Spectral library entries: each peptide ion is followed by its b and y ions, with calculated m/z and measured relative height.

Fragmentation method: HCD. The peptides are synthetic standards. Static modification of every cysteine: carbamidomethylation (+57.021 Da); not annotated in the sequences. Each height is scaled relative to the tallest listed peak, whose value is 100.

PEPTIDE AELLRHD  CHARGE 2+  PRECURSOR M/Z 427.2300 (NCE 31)
134.0448: 3% [y1], 201.0870: 58% [b2], 270.6481: 5% [y4++], 271.1037: 19% [y2], 314.1711: 8% [b3]
327.1901: 34% [y5++], 360.7112: 2% [b6++], 391.7114: 11% [y6++], 427.2048: 28% [y3], 540.2889: 71% [y4]
583.3562: 8% [b5], 653.3729: 100% [y5], 782.4155: 31% [y6]

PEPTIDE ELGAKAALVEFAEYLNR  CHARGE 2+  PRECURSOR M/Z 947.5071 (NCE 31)
175.1190: 11% [y1], 243.1339: 6% [b2], 289.1619: 5% [y2], 300.1554: 24% [b3], 371.1925: 12% [b4]
402.2459: 5% [y3], 499.2875: 6% [b5], 565.3093: 21% [y4], 570.3246: 29% [b6], 641.3617: 18% [b7]
694.3519: 10% [y5], 754.4457: 10% [b8], 762.4145: 22% [y13++], 765.3890: 18% [y6], 797.9330: 3% [y14++]
826.4437: 8% [y15++], 853.5142: 7% [b9], 882.9858: 5% [y16++], 912.4574: 39% [y7], 982.5568: 4% [b10]
1041.5000: 67% [y8], 1129.6252: 1% [b11], 1140.5684: 80% [y9], 1200.6624: 1% [b12], 1253.6525: 65% [y10]
1324.6896: 87% [y11], 1329.7048: 2% [b13], 1395.7267: 100% [y12], 1523.8217: 19% [y13], 1594.8588: 2% [y14]
1651.8802: 7% [y15]

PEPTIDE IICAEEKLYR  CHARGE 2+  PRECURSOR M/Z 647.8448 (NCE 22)
227.1754: 17% [b2], 534.7607: 100% [y8++], 591.3028: 33% [y9++], 1068.5143: 50% [y8]

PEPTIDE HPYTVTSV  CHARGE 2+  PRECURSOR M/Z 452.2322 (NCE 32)
118.0863: 69% [y1], 205.1183: 100% [y2], 235.1190: 95% [b2], 306.1660: 5% [y3], 350.1767: 2% [b6++]
398.1823: 12% [b3], 499.2299: 51% [b4], 598.2984: 25% [b5], 699.3461: 9% [b6], 786.3781: 6% [b7]

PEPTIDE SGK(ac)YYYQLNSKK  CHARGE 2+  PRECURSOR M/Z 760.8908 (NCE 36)
145.0608: 3% [b2], 147.1128: 5% [y1], 275.2078: 5% [y2], 315.1663: 100% [b3], 362.2398: 9% [y3]
476.2827: 16% [y4], 478.2296: 7% [b4], 589.3668: 15% [y5], 641.2930: 4% [b5], 717.4254: 8% [y6]
880.4887: 23% [y7], 1043.5520: 29% [y8], 1206.6154: 24% [y9]

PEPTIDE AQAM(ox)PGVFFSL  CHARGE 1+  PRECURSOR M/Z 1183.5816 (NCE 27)
200.1030: 2% [b2], 271.1401: 8% [b3], 418.1755: 16% [b4], 513.2708: 2% [y4], 515.2283: 1% [b5]
572.2497: 4% [b6], 671.3181: 28% [b7], 766.4134: 100% [y7], 818.3865: 17% [b8], 913.4488: 6% [y8]
965.4550: 12% [b9], 984.4859: 3% [y9], 1052.4869: 5% [b10]

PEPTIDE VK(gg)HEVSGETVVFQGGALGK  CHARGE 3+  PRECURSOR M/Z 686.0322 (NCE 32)
147.1128: 20% [y1], 204.1343: 26% [y2], 317.2183: 22% [y3], 397.7114: 8% [b6++], 426.2221: 9% [b7++]
445.2769: 9% [y5], 479.2725: 16% [b3], 490.7434: 13% [b8++], 502.2984: 50% [y6], 541.2673: 37% [b9++]
590.8015: 13% [b10++], 608.3151: 12% [b4], 630.3569: 33% [y7], 707.3835: 25% [b5], 777.4254: 100% [y8]
794.4155: 17% [b6], 876.4938: 54% [y9], 975.5622: 15% [y10], 980.4796: 22% [b8], 1081.5272: 28% [b9]
1180.5957: 17% [b10]

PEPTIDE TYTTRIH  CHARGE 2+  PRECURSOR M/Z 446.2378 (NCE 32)
156.0768: 16% [y1], 265.1183: 10% [b2], 269.1608: 3% [y2], 314.1823: 4% [y5++], 395.7140: 7% [y6++]
425.2619: 3% [y3], 526.3096: 18% [y4], 623.3148: 7% [b5], 627.3573: 100% [y5], 736.3988: 2% [b6]
790.4206: 12% [y6]

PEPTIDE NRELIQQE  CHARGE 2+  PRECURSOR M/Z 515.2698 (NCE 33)
148.0604: 20% [y1], 271.1513: 6% [b2], 276.1190: 15% [y2], 313.6847: 3% [b5++], 377.7140: 2% [b6++]
400.1939: 12% [b3], 404.1776: 2% [y3], 441.7432: 1% [b7++], 513.2780: 69% [b4], 626.3621: 100% [b5]
754.4206: 62% [b6], 882.4792: 8% [b7]

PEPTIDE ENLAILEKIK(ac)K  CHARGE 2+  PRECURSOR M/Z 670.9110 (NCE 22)
147.1128: 25% [y1], 244.0928: 36% [b2], 317.2183: 26% [y2], 357.1768: 40% [b3], 428.2140: 53% [b4]
430.3024: 16% [y3], 457.3077: 2% [y7++], 492.8262: 9% [y8++], 541.2980: 39% [b5], 549.3683: 38% [y9++]
558.3973: 33% [y4], 597.8583: 11% [b10++], 606.3897: 25% [y10++], 654.3821: 18% [b6], 687.4399: 48% [y5]
783.4247: 13% [b7], 800.5240: 100% [y6], 911.5197: 4% [b8], 913.6081: 66% [y7], 984.6452: 51% [y8]
1024.6038: 17% [b9], 1097.7292: 10% [y9], 1194.7092: 26% [b10]

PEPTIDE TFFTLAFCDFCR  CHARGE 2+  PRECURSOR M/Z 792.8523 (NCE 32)
175.1190: 10% [y1], 249.1234: 82% [b2], 335.1496: 5% [y2], 396.1918: 16% [b3], 452.6757: 2% [y6++]
482.2180: 31% [y3], 497.2395: 9% [b4], 597.2449: 12% [y4], 610.3235: 1% [b5], 757.2756: 33% [y5]
904.3440: 72% [y6], 975.3812: 100% [y7], 1088.4652: 39% [y8], 1189.5128: 40% [y9], 1336.5813: 28% [y10]